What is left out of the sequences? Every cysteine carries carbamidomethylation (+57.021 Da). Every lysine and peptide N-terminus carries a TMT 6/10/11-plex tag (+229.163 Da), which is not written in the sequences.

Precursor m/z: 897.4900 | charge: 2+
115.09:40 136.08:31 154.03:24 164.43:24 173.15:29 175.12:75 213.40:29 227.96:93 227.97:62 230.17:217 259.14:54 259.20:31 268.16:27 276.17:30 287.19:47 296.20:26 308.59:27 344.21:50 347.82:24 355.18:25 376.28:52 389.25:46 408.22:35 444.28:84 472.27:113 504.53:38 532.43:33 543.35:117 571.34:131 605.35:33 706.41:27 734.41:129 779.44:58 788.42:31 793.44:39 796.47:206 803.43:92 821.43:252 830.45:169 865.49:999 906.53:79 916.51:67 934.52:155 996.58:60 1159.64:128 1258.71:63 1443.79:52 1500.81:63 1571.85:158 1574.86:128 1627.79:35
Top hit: GGQVYSIPLGGM[Oxidation]LTR (confidence 99%)
Modified residues: oxidation on M12
Calculated monoisotopic mass: 1792.9708 Da
Error: -3.0 ppm
Protein match: Proteasome subunit beta (Prosbeta1, Q95SA6)
Organism: Drosophila melanogaster
Neutral mass: 1792.965 Da
Order taken from the database: P8-M12
Matched peaks: precursor-CH4SO^2 (865.49); b6 (821.43); whole tag (230.17); y8-CH4SO (796.47); b7 (934.52); b4 (571.34); b5 (734.41); y11-CH4SO (1159.64); a4 (543.35); b3 (472.27); b6-H2O (803.43); a3 (444.28); a7 (906.53); y1 (175.12); b7-H2O (916.51); y12-CH4SO (1258.71); b13-H2O (1500.81); y10-CH4SO (996.58); y2-NH3 (259.14); y14-CH4SO (1443.79); b2 (344.21); b1 (287.19); y3 (389.25); a6 (793.44); immonium Y (136.08); a1 (259.20); y2 (276.17); PLG internal (268.16); a5 (706.41)

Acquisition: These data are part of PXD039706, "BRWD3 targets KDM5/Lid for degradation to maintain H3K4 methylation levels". Taxonomy: Drosophila melanogaster. Experimental condition: material: embryos; time: 18-24 h after egg laying; extract: anti-HA immunoprecipitation; mixed conditions: BRWD3-HA IP and Oregon-R control IP, 3 replicates each. The digesting enzyme was trypsin. Note that the data were acquired on Orbitrap Fusion with HCD fragmentation.